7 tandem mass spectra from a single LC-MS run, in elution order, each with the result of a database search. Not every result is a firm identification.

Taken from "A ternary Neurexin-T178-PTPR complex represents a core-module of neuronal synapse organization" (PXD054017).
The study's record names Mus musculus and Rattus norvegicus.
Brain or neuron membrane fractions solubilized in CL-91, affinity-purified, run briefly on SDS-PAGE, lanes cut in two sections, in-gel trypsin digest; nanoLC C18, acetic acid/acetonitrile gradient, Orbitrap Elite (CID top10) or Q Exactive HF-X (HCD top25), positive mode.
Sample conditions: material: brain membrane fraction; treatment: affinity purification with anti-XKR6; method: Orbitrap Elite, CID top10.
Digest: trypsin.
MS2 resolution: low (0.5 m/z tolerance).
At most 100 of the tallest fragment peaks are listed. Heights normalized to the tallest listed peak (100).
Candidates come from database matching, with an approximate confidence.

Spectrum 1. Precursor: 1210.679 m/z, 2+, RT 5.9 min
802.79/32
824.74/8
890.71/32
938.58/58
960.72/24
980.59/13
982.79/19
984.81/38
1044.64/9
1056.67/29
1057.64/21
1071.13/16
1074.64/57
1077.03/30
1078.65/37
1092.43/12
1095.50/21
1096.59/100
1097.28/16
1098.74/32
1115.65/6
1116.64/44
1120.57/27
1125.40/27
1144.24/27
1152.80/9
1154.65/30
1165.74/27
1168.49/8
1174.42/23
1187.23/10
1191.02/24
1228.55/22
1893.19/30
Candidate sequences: not identified
Precursor neutral mass: 2419.343 Da

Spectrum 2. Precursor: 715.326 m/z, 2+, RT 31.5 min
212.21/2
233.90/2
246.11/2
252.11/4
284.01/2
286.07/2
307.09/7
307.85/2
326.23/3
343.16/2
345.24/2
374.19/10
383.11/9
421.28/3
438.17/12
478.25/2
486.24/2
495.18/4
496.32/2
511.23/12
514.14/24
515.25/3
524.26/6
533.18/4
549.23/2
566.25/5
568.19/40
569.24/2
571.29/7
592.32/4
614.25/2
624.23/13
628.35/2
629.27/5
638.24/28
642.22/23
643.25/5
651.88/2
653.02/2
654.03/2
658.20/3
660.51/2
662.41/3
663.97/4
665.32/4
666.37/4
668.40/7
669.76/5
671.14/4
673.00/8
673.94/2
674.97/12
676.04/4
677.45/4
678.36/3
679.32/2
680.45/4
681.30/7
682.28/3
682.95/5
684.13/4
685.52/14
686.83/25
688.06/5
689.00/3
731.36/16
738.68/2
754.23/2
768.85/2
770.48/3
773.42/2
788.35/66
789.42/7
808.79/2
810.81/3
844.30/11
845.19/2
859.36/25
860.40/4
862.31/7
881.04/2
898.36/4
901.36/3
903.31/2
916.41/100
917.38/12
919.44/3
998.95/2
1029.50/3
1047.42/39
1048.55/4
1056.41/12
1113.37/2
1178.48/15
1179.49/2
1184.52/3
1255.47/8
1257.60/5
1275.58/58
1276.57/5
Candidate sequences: {"GPPMMGAGYGHGAAR": "99%"}
Precursor neutral mass: 1428.637 Da
Fragment matches: 246.11 y(2) +AR, 374.19 y(4) +GA, 511.23 y(5) +H, 568.19 y(6) +G, 731.36 y(7) +Y, 788.35 y(8) +G, 859.36 y(9) +A, 916.41 y(10) +G, 1047.42 y(11) +M, 1178.48 y(12) +M, 1275.58 y(13) +P, 638.24 y(13)^2, 686.83 y(14)^2 +P, 252.11 b(3) +GPP, 383.11 b(4) +M, 514.14 b(5) +M, 571.29 b(6) +G, 642.22 b(7) +A, 862.31 b(9) +GY, 919.44 b(10) +G, 1056.41 b(11) +H, 1113.37 b(12) +G, 1184.52 b(13) +A, 1255.47 b(14) +A, 898.36 y(10)-18, 624.23 b(7)-18, 681.30 b(8)-18, 844.30 b(9)-18, 901.36 b(10)-18, 486.24 a(5), 614.25 a(7), 515.25 b(5) M+1, 569.24 y(6) M+1, 643.25 b(7) M+1, 682.28 b(8)-18 M+1, 789.42 y(8) M+1, 845.19 b(9)-18 M+1, 860.40 y(9) M+1, 917.38 y(10) M+1, 1048.55 y(11) M+1, 1179.49 y(12) M+1, 1276.57 y(13) M+1

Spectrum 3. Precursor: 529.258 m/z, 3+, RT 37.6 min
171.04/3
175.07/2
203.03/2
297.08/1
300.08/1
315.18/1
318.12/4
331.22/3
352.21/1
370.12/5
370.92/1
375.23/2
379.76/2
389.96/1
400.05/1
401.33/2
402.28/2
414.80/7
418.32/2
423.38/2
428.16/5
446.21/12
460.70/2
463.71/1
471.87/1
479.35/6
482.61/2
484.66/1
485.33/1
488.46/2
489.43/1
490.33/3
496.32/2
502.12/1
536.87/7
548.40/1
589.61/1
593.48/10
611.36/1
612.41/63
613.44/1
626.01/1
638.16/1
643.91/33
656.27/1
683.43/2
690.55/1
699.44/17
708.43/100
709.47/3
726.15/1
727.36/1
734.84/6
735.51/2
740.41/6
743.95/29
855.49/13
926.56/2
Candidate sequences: no peptide assigned
Precursor neutral mass: 1584.752 Da

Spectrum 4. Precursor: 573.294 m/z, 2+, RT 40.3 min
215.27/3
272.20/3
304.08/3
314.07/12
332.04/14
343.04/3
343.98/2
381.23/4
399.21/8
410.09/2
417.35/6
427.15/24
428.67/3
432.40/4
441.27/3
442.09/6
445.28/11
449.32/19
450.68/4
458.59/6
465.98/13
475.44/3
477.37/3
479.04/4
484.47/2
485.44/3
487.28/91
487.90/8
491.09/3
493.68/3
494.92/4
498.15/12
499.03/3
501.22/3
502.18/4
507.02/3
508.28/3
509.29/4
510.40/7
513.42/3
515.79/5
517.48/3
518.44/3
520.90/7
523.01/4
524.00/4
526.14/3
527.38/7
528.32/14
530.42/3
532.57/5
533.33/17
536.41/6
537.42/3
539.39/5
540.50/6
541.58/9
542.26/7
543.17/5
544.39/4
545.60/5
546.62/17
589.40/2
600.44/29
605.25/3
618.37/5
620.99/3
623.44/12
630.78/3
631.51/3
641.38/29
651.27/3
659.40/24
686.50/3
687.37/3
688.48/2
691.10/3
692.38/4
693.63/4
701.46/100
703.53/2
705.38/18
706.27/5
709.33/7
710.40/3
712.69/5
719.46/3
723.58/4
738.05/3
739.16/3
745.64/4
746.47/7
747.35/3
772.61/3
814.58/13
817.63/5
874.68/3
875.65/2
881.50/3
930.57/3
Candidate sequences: {"DDTITLPQSR": "99%"}
Precursor neutral mass: 1144.573 Da
Fragment matches: 487.28 y(4), 600.44 y(5) +L, 701.46 y(6) +T, 814.58 y(7) +I, 332.04 b(3) +DDT, 445.28 b(4) +I, 659.40 b(6) +TL, 449.32 y(8)-18^2, 314.07 b(3)-18, 427.15 b(4)-18, 528.32 b(5)-18, 641.38 b(6)-18

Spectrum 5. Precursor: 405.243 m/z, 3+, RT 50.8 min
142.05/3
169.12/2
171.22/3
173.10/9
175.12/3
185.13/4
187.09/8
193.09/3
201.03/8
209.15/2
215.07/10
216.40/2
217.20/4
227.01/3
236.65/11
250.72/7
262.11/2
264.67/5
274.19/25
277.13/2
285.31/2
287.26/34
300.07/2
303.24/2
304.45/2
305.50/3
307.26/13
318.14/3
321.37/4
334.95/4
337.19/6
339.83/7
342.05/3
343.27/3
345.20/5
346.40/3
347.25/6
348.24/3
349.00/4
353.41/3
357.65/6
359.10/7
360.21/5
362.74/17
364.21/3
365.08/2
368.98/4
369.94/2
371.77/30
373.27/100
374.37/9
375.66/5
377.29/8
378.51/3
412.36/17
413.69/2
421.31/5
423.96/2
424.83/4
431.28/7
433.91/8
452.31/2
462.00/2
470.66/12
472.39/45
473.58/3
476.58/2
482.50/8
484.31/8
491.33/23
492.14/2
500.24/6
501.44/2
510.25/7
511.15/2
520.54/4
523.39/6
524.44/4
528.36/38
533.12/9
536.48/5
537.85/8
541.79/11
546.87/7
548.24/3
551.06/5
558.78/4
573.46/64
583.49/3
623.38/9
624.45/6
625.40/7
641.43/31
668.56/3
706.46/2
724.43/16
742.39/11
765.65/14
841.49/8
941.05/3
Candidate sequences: {"TAAEVAGQLIIK": "55%"}
Precursor neutral mass: 1212.707 Da
Fragment matches: 742.39 y(7), 371.77 y(7)^2, 173.10 b(2) +TA, 472.39 b(5) +AEV, 236.65 b(5)^2, 187.09 y(3)^2 or b(4)^2, 373.27 y(3) or b(4), 412.36 b(9)-18^2 or y(8)-18^2, 473.58 b(5) M+1

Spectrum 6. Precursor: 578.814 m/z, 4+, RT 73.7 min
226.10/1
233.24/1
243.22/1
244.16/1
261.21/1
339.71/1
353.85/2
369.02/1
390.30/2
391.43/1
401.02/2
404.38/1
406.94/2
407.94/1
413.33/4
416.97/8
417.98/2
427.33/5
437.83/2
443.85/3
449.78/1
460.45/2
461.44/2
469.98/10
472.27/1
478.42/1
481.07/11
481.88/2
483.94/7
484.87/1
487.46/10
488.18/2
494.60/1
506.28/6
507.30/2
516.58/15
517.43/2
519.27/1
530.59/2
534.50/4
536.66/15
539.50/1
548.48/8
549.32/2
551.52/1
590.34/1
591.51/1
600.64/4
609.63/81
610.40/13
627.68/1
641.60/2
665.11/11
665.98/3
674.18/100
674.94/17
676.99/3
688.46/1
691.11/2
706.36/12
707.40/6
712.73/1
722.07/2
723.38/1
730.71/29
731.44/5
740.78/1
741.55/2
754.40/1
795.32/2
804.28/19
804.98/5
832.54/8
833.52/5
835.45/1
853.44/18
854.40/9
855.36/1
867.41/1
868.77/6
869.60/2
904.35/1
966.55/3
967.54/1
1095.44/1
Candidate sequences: {"DKYVAEFLEWAKPFTQLVK": "99%"}
Precursor neutral mass: 2311.227 Da
Fragment matches: 832.54 y(7), 416.97 y(7)^2, 481.07 y(8)^2 +K, 516.58 y(9)^2 +A, 609.63 y(10)^2 +W, 674.18 y(11)^2 +E, 730.71 y(12)^2 +L, 804.28 y(13)^2 +F, 536.66 y(13)^3, 868.77 y(14)^2 +E, 506.28 b(4), 706.36 b(6) +AE, 853.44 b(7) +F, 427.33 b(7)^2, 966.55 b(8) +L, 483.94 b(8)^2, 548.48 b(9)^2 +E, 641.60 b(10)^2 +W, 676.99 b(11)^2 +A, 665.11 y(11)-18^2, 487.46 y(4) or y(12)^3, 707.40 b(6) M+1, 833.52 y(7) M+1, 854.40 b(7) M+1, 967.54 b(8) M+1

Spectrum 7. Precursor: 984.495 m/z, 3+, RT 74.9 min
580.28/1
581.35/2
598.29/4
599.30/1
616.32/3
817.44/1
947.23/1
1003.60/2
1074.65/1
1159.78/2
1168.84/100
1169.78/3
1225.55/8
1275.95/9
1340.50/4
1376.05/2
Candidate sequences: {"NSAETLPC[Carbamidomethyl]VSSVTSLMSLAWVLASYHK": "90%"}
Precursor neutral mass: 2950.463 Da
Fragment matches: 1003.60 y(8), 1074.65 y(9) +A, 1168.84 y(21)^2, 1225.55 y(22)^2 +L, 1275.95 y(23)^2 +T, 1340.50 y(24)^2 +E, 616.32 b(6), 598.29 b(6)-18, 599.30 b(6)-18 M+1